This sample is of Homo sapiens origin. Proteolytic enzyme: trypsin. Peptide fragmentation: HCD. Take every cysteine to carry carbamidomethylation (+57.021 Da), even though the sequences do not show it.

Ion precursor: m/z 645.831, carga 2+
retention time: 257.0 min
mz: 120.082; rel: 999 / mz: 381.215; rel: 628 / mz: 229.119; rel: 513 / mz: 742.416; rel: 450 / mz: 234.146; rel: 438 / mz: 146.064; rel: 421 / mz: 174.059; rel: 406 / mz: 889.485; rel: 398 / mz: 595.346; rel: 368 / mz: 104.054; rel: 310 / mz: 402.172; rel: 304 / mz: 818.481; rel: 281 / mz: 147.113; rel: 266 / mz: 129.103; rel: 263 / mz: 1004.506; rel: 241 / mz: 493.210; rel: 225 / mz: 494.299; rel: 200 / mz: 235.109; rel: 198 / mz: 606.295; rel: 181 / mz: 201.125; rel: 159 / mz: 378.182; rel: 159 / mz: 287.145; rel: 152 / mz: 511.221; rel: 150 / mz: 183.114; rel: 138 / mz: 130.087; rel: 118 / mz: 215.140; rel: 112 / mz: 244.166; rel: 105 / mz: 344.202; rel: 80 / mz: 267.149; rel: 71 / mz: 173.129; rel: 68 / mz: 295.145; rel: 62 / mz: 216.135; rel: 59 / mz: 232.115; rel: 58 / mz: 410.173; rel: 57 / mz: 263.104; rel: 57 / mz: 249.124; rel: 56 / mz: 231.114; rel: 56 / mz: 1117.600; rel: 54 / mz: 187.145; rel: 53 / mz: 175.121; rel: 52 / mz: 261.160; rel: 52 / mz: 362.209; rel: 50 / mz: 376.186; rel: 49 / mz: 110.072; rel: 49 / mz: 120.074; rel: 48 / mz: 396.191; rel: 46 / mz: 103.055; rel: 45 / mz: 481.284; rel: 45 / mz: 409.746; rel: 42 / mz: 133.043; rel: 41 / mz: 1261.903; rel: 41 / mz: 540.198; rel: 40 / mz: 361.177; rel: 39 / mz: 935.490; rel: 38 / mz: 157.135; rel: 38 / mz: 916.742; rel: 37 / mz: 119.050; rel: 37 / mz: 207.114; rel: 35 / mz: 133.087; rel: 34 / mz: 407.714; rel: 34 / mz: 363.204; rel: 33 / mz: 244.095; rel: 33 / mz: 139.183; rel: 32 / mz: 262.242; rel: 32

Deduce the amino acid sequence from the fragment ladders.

Taking the precursor at m/z 645.831 with its charge of 2+, we get a neutral mass of 1289.647 Da.

Take water plus a proton (19.018) as the start and read the y series from the C-terminus:
y1 147.113: +128.095 = K
y2 234.146: +87.033 = S
y3 381.215: +147.069 = F
y4 494.299: +113.084 = L/I
y5 595.346: +101.047 = T
y6 742.416: +147.070 = F
y7 889.485: +147.069 = F
y8 1004.506: +115.021 = D
y9 1117.600: +113.094 = L/I
Remainder from the last y ion to MH+: 173.05 = M with the terminal +42.01

b series, read from the N-terminus, beginning at a proton (1.007):
b1 174.059: +173.052 = M with the terminal +42.01
b2 287.145: +113.086 = L/I
b3 402.172: +115.027 = D

Matched to [Acetyl]-MLDFFTIFSK, 1289.637 Da calc. These steps cannot tell L from I.

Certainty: 0.99
Fragment annotation: 104.054 (Imm-M), 120.082 (Imm-F), 129.103 (y1-H2O+), 130.087 (y1-NH3+), 146.064 (a1+), 147.113 (y1+), 174.059 (b1+), 187.145 (int(TI-CO)), 201.125 (int(LD-CO)), 207.114 (int(FS-CO)), 215.140 (int(TI)), 216.135 (y2-H2O+), 229.119 (int(LD)), 231.114 (int(FT-H2O)), 234.146 (y2+), 235.109 (int(FS)), 249.124 (int(FT)), 261.160 (int(IF)), 263.104 (int(DF)), 267.149 (int(FF-CO)), 287.145 (b2+), 295.145 (int(FF)), 362.209 (int(FTI)), 363.204 (y3-H2O+), 376.186 (int(LDF)), 378.182 (int(FFT-H2O)), 381.215 (y3+), 396.191 (int(FFT)), 402.172 (b3+), 410.173 (int(DFF)), 494.299 (y4+), 511.221 (int(DFFT)), 595.346 (y5+), 742.416 (y6+), 889.485 (y7+), 1004.506 (y8+), 1117.600 (y9+)